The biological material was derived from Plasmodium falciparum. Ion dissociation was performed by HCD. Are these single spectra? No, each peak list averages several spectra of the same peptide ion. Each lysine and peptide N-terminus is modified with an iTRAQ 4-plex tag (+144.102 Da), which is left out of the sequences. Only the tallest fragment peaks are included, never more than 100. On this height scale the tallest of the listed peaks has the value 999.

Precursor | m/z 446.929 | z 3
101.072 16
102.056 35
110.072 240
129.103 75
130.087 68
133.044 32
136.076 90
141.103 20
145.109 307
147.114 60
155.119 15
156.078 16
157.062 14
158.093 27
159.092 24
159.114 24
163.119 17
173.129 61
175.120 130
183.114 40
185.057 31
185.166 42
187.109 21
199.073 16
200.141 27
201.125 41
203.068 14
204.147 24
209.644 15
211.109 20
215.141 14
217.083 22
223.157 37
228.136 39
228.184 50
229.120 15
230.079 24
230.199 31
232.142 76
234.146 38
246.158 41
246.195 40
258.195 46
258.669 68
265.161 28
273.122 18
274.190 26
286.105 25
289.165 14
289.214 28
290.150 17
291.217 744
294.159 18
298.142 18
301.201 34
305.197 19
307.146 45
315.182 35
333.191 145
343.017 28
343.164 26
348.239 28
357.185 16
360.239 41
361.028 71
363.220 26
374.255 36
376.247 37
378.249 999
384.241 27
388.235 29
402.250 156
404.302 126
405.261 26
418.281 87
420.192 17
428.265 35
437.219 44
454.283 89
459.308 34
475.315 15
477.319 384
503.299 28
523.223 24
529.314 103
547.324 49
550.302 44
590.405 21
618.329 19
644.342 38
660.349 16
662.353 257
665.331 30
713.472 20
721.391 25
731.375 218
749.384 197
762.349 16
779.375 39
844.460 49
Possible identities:
#1 STLTDSLVSK (prob. 0.99)
Calculated mass: 1337.7646 Da
Share of listed intensity explained: 61%
Order taken from the database: L3-T4
What each peak is: 145.109 [intact tag], 159.114 [int(VS-CO)], 173.129 [int(SL-CO)], 183.114 [int(SL-H2O)], 185.057 [int(DS-H2O)], 187.109 [int(VS)], 199.073 [int(TD-H2O)], 201.125 [int(SL)], 203.068 [int(DS)], 204.147 [a1], 215.141 [int(TL)], 217.083 [int(TD)], 232.142 [b1], 274.190 [y1-NH3], 291.217 [y1], 305.197 [a2], 315.182 [b2-H2O], 333.191 [b2], 360.239 [y2-H2O], 378.249 [y2], 418.281 [a3], 428.265 [b3-H2O], 459.308 [y3-H2O], 477.319 [y3], 529.314 [b4-H2O], 547.324 [b4], 590.405 [y4], 644.342 [b5-H2O], 662.353 [b5], 721.391 [a6], 731.375 [b6-H2O], 749.384 [b6], 844.460 [b7-H2O]